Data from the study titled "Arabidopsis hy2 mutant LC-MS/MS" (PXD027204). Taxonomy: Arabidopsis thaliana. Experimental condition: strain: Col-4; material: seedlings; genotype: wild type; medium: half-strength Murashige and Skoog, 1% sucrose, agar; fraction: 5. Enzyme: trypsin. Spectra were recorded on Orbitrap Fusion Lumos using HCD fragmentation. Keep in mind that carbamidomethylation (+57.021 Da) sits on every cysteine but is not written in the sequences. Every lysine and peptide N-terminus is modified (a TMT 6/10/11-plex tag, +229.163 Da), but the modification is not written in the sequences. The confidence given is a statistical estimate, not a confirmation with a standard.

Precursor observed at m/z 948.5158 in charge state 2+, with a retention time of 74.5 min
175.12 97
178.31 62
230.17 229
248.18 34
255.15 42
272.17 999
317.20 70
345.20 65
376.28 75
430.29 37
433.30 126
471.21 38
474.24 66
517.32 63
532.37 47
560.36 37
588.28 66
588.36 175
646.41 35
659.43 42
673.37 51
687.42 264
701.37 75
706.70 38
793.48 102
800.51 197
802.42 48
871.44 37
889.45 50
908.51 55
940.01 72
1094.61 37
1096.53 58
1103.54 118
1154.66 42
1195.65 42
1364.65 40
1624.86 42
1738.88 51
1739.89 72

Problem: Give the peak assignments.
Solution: 230.17 = tag ion | 317.20 = a1 | 345.20 = b1 | 376.28 = y1 | 433.30 = y2 | 474.24 = b2 | 532.37 = y3 | 588.28 = b4 | 646.41 = y4 | 673.37 = a5 | 701.37 = b5 | 793.48 = y5 | 802.42 = b6 | 871.44 = b7-H2O | 889.45 = b7 | 908.51 = y6 | 940.01 = p-NH3(2+) | 1094.61 = y8 | 1103.54 = b9 | 1195.65 = y9 | 1364.65 = b11

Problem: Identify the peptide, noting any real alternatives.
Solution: DEGGITSVDFNVGK
Confidence in the match: 99%

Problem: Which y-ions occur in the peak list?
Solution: y1, y2, y3, y4, y5, y6, y8 and y9.

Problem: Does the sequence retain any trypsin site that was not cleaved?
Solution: No, none.